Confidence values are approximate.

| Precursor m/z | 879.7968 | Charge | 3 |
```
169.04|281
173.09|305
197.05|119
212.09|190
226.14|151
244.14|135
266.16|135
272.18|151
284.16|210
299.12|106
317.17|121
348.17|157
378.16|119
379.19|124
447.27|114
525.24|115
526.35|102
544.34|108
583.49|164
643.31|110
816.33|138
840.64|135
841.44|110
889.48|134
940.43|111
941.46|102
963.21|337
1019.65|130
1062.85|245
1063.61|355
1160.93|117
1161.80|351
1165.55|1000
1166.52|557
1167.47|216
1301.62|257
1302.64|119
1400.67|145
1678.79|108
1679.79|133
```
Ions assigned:
y2 +AK(+8) 226.14
y8 940.43
y11 +PGA 1165.55
y11^2 583.49
y12 +K(+8) 1301.62
y13 +V 1400.67
y15 +YD 1678.79
y16^2 +V 889.48
y17^2 +F 963.21
y18^2 +I 1019.65
y19^2 +S 1062.85
y21^2 +PV 1160.93
b2 +AT 173.09
b4 +GS 317.17
b3-18 212.09
b4-18 299.12
b17-18 1679.79
y11 isotope 1166.52
y12 isotope 1302.64
Assignment: ATGSPVSIFVYDVK(+8)PGAEEQTQVAK(+8), probability 99%
Elemental formula: C105[13C]12H185N25[15N]4O39
Share of listed intensity explained: 57%
Bonds covered: 12 of 24
Measured neutral mass: 2636.369 Da

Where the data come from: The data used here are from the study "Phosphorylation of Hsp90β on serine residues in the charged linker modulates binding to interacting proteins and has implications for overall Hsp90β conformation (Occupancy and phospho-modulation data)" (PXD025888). Taxonomy: Homo sapiens. Instrument used: Orbitrap Fusion. Fragment masses are of low resolution, good to about 0.5 m/z.